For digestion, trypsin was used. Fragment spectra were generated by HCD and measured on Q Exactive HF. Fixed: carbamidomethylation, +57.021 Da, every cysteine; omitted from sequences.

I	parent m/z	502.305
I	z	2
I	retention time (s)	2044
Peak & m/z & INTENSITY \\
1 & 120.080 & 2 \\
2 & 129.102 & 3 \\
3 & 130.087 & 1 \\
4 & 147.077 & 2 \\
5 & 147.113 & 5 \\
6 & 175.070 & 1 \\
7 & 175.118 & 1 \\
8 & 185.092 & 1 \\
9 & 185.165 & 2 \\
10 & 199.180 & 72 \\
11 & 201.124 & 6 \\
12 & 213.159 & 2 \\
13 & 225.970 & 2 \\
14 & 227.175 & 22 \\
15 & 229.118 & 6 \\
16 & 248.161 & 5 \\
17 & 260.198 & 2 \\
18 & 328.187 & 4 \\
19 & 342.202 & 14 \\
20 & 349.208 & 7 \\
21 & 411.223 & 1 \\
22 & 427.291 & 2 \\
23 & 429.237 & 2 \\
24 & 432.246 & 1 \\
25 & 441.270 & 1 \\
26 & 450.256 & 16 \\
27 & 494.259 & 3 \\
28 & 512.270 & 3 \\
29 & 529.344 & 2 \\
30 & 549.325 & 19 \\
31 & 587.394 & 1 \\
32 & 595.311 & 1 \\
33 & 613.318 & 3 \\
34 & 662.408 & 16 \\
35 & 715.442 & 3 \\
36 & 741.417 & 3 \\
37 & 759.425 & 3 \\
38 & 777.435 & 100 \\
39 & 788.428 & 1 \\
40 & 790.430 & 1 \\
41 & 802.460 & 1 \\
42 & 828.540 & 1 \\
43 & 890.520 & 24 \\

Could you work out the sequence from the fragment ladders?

Precursor at m/z 502.305 and 2+, hence neutral mass 1002.595 Da.

The y-ion series, read from the C-terminus, with a start of 19.018 (water plus a proton):
y1 147.113: +128.095 = K
y2 248.161: +101.048 = T
y3 349.208: +101.047 = T
y4 450.256: +101.048 = T
y5 549.325: +99.069 = V
y6 662.408: +113.083 = L/I
y7 777.435: +115.027 = D
y8 890.520: +113.085 = L/I
Step from the last y ion to MH+: 113.08 = L/I

The b ladder begins at 1.007 (a proton) and is read from the N-terminus:
b2 227.175: +226.168 = a mass that would fit L/I + L/I
b3 342.202: +115.027 = D

Match = LLDIVTTTK, mass (calc.) = 1002.596 Da. The ladders do not distinguish L from I.

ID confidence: 0.99
Peak assignments: 129.102 is y1-18; 130.087 is y1-17; 147.113 is y1; 185.165 is internal-IV-28; 199.180 is a2; 201.124 is internal-VT; 213.159 is internal-IV; 227.175 is b2; 229.118 is internal-LD; 248.161 is y2; 328.187 is internal-DIV; 342.202 is b3; 349.208 is y3; 429.237 is internal-DIVT; 432.246 is y4-18; 441.270 is internal-LDIV; 450.256 is y4; 549.325 is y5; 662.408 is y6; 759.425 is y7-18; 777.435 is y7; 890.520 is y8